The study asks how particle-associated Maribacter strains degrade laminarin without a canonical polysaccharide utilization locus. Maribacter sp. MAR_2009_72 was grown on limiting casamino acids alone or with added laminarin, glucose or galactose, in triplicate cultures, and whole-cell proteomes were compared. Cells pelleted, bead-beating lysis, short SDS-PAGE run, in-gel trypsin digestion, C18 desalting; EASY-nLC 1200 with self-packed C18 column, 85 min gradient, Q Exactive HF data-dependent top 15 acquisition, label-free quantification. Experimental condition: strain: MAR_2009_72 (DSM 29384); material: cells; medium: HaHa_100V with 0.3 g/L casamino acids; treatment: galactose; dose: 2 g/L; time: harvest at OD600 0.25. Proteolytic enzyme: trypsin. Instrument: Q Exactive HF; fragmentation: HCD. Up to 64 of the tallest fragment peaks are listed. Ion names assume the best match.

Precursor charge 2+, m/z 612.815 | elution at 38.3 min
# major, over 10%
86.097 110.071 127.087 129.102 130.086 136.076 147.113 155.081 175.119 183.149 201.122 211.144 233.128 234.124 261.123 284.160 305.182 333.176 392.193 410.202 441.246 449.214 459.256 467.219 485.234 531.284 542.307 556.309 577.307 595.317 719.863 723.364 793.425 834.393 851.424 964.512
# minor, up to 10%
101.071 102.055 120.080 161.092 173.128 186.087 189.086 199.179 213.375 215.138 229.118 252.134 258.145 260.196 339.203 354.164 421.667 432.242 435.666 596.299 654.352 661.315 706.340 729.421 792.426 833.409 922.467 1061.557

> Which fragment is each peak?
{"y1 +K": 147.11, "y3 +GE": 333.18, "y4 +V": 432.24, "y6 +QY": 723.36, "y7 +Q": 851.42, "y8 +I": 964.51, "y9 +P": 1061.56, "y9(2+)": 531.28, "b2 +YP": 261.12, "y1-H2O": 129.10, "y1-NH3": 130.09, "y2-H2O": 258.15, "y6-NH3": 706.34, "y7-H2O": 833.41, "y7-NH3": 834.39, "b4-NH3": 485.23, "a2": 233.13, "int. PI-CO": 183.15, "int. PI": 211.14, "int. PIQ": 339.20, "immonium L/I": 86.10, "immonium Q": 101.07, "immonium E": 102.06, "immonium Y": 136.08}

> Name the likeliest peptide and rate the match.
1. YPIQQYVGEK (prob. 99%)

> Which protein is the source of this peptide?
Alpha-glucosidase (SAMN05192545_0622, A0ABY0U3T5, Maribacter dokdonensis), residues 676 to 685 (shared; other genes: 1).

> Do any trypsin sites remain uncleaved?
Missed sites: 0.